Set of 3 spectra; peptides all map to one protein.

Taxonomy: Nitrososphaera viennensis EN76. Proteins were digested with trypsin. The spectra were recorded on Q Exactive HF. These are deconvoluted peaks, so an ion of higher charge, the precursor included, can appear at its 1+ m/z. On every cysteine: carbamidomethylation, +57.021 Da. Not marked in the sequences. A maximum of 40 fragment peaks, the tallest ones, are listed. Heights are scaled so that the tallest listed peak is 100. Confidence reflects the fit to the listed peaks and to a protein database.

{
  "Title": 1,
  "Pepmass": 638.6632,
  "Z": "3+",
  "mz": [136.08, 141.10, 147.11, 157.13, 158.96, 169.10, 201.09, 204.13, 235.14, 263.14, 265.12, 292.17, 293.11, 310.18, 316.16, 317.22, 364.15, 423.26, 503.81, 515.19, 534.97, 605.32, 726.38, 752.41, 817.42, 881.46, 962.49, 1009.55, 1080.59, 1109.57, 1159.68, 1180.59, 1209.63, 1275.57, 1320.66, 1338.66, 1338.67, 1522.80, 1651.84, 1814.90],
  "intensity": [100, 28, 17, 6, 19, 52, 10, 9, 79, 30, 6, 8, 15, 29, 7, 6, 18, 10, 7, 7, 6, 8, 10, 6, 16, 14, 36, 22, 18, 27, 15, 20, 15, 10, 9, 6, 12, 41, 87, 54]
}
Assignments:
147.11: y1+ +K
310.18: y2+ +Y
423.26: y3+ +I
752.41: y6+ +TVE
881.46: y7+ +E
1009.55: y8+ +K
1080.59: y9+ +A
1209.63: y10+ +E
605.32: y10++
1338.67: y11+ +E
726.38: y12++ +L
1522.80: y13+ +A
1651.84: y14+ +E
1814.90: y15+ +Y
263.14: b2+ +VY
292.17: y2-H2O+
1320.66: y11-H2O+
817.42: y14-H2O++
235.14: a2+
201.09: internal-EA
265.12: internal-YE-CO
293.11: internal-YE
364.15: internal-YEA
136.08: immonium Y
Plausible peptides:
  VYEALEEAKETVEIYK, confident

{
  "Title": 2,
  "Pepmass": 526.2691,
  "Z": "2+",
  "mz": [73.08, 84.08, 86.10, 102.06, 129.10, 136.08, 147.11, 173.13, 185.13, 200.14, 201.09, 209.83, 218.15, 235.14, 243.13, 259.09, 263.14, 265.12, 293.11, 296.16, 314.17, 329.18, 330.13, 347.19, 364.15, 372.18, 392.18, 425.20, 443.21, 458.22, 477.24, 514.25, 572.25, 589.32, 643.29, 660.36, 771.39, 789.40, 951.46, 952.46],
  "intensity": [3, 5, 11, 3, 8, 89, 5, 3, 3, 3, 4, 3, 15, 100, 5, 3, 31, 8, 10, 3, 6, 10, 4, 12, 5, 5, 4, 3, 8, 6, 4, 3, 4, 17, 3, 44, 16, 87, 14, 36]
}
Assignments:
147.11: y1+ +K
218.15: y2+ +A
347.19: y3+ +E
589.32: y5+ +LE
660.36: y6+ +A
789.40: y7+ +E
952.46: y8+ +Y
263.14: b2+ +VY
392.18: b3+ +E
129.10: y1-H2O+
200.14: y2-H2O+
329.18: y3-H2O+
458.22: y4-H2O+
771.39: y7-H2O+
235.14: a2+
185.13: internal-AL
201.09: internal-EA
243.13: internal-LE
259.09: internal-EE
265.12: internal-YE-CO
293.11: internal-YE
296.16: internal-EAL-H2O
314.17: internal-EAL
330.13: internal-EEA
364.15: internal-YEA
372.18: internal-LEE
443.21: internal-EALE
477.24: internal-YEAL
84.08: immonium K-NH3
86.10: immonium L/I
102.06: immonium E
136.08: immonium Y
Plausible peptides:
  VYEALEEAK, confident

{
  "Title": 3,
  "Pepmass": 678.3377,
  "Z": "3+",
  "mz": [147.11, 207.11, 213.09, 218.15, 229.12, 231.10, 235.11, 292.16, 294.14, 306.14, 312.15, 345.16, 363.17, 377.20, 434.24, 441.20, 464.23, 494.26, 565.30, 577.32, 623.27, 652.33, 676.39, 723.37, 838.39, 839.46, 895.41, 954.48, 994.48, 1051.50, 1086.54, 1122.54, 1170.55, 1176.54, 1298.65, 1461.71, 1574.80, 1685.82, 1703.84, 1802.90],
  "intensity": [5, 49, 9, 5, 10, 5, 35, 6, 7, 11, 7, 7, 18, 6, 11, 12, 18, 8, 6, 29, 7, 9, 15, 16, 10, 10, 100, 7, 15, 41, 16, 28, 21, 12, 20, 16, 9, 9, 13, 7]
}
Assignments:
147.11: y1+ +K
377.20: y3+ +TE
464.23: y4+ +S
577.32: y5+ +L
676.39: y6+ +V
839.46: y7+ +Y
954.48: y8+ +D
1170.55: y10+ +DT
1298.65: y11+ +K
1461.71: y12+ +Y
1574.80: y13+ +I
1703.84: y14+ +E
1802.90: y15+ +V
231.10: b2+ +ET
1685.82: y14-H2O+
213.09: b2-H2O+
312.15: b3-H2O+
441.20: b4-H2O+
1176.54: b10-H2O+
Plausible peptides:
  ETVEIYKDTDYVLSTEK, confident

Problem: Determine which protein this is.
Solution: Putative CorA ion transporter (corA, A0A060HH16).

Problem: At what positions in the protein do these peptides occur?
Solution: VYEALEEAK (219-227), VYEALEEAKETVEIYK (219-234), ETVEIYKDTDYVLSTEK (228-244).

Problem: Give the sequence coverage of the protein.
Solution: In residues: 26 of 317, or 8%.